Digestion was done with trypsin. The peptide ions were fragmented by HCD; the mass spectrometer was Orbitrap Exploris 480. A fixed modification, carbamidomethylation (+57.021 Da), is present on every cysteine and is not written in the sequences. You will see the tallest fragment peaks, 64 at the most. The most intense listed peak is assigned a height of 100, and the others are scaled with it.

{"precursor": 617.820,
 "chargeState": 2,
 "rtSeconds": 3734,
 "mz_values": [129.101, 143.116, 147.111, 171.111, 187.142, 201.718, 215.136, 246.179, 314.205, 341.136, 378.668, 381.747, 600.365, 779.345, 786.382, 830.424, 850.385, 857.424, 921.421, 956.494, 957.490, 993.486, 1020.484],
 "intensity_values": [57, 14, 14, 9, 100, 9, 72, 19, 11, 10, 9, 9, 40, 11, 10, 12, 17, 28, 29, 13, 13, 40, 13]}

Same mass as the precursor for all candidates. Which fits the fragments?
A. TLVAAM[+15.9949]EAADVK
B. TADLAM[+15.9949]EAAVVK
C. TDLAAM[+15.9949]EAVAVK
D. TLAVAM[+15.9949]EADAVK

The answer is A. Matched ions (b and y): 8 for A, 2 for B, 2 for C and 6 for D.

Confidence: 99%
Matched peaks: 187.14 -> a2, 215.14 -> b2, 129.10 -> y1-H2O, 921.42 -> y9, 857.42 -> y9-CH4SO, 246.18 -> y2, 850.39 -> y8, 147.11 -> y1, 143.12 -> int(VA-CO), 1020.48 -> y10, 957.49 -> y10-CH4SO iso1, 956.49 -> y10-CH4SO, 314.21 -> b3, 779.35 -> y7, 171.11 -> int(VA)